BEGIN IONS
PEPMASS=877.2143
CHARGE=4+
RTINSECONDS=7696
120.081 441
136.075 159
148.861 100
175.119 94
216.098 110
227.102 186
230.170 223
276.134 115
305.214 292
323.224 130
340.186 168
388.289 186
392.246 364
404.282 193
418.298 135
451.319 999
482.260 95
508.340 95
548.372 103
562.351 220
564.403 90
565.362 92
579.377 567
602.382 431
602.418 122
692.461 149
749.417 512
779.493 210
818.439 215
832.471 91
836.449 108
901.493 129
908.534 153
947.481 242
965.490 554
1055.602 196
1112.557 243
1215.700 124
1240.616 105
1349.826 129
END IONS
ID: (tmtpro)-SPLM(ox)SEFQSQISSNPELAAIFESIQK(tmtpro) - 99%
Mods: a TMTpro tag on the N-terminus, oxidation on M4 and a TMTpro tag on K26
Elemental formula: C143[13C]14H251N33[15N]4O50S
Explained intensity: 77%
Cleavages seen: 13 of 25
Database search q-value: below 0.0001
From protein: Cullin-associated NEDD8-dissociated protein 1 (Cand1, Q6ZQ38)
Neutral mass: 3504.828 Da
Order taken from the database: P2-L3, S9-I20
Matched peaks:
120.081 → imm F
216.098 → int. QS
227.102 → int. PE
276.134 → int. FQ
305.214 → tag ion
340.186 → int. PEL
392.246 → b1
451.319 → y1
482.260 → int. PELAA
562.351 → y2-17
579.377 → y2
602.382 → b3
692.461 → y3
749.417 → b4
779.493 → y4
818.439 → b5-18
836.449 → b5
901.493 → b6-64
908.534 → y5
947.481 → b6-18
965.490 → b6
1055.602 → y6
1112.557 → b7
1240.616 → b8

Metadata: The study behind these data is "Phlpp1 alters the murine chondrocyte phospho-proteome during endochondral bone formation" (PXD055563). The specimen is from Mus musculus. Experimental condition: material: chondrocytes; extract: total protein (unenriched); fraction: 09. Proteolysis was carried out with trypsin. MS used: Orbitrap Fusion Lumos.